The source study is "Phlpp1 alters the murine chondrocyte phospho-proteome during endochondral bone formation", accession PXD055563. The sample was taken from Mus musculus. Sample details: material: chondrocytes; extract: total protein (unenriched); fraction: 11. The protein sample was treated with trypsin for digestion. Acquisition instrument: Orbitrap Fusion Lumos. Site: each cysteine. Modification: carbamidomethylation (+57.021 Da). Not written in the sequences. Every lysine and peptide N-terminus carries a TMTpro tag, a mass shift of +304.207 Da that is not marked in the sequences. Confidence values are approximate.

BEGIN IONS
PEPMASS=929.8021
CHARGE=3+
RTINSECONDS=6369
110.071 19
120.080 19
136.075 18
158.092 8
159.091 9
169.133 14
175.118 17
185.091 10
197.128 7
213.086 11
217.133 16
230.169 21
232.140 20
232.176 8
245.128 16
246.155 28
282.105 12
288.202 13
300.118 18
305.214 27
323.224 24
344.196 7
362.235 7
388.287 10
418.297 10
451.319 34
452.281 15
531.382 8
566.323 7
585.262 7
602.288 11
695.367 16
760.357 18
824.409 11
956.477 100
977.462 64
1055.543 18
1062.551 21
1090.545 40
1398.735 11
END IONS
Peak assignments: 175.118: y1 +R, 246.155: y2 +A, 602.288: y6, 760.357: y8 +AS, 956.477: y10 +PV, 1055.543: y11 +V, 1398.735: y14 +PFV, 452.281: b1 +F, 566.323: b2 +N, 695.367: b3 +E, 824.409: b4 +E, 977.462: b5 +H(ox), 1090.545: b6 +I, 158.092: y1-NH3, 585.262: y6-NH3, 1062.551: a6, 169.133: internal-VP-CO, 185.091: internal-SP, 197.128: internal-VP, 213.086: internal-PD, 217.133: internal-PF-CO, 245.128: internal-PF, 300.118: internal-PDS, 344.196: internal-PFV, 110.071: imm(H), 120.080: imm(F), 305.214: intact tag
Assignment: FNEEH(ox)IPDSPFVVPVASPSGDAR
Estimated confidence: probable, 90%
Other contenders: none
Mods: oxidation on H5 | Theoretical neutral mass: 2786.3836 Da | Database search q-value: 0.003 | From protein: Filamin-A (Flna, Q8BTM8) | Species: Mus musculus | Observed mass: 2786.384 Da | Stretches of unproven order: P7-S9, P10-V12, P14-V15, A16-S17, P18-D21